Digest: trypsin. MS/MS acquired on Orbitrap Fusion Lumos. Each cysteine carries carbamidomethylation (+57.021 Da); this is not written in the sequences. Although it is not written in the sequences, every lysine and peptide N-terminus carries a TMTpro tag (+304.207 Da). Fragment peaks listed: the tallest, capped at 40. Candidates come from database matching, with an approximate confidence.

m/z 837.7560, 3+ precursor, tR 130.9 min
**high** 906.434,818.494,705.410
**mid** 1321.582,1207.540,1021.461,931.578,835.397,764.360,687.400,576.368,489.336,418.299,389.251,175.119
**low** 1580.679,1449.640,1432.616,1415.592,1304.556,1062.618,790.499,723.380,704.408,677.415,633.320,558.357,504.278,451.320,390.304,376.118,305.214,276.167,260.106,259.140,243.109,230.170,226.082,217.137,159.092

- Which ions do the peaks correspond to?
  159.092 (immonium W), 175.119 (y1), 243.109 (int QN), 259.140 (y2-NH3), 260.106 (int MQ), 276.167 (y2), 305.214 (intact tag), 376.118 (int MED), 389.251 (y3), 390.304 (a1), 418.299 (b1), 489.336 (b2), 504.278 (y4), 558.357 (b3-H2O), 576.368 (b3), 633.320 (y5), 677.415 (a4), 687.400 (b4-H2O), 705.410 (b4), 764.360 (y6), 790.499 (a5), 818.494 (b5), 835.397 (y7), 906.434 (y8), 931.578 (b6), 1021.461 (y9), 1062.618 (b7), 1207.540 (y10), 1304.556 (y11-NH3), 1321.582 (y11), 1432.616 (y12-NH3), 1449.640 (y12), 1580.679 (y13)

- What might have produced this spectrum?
  #1 LASEILMQNWDAAMEDLTR [high]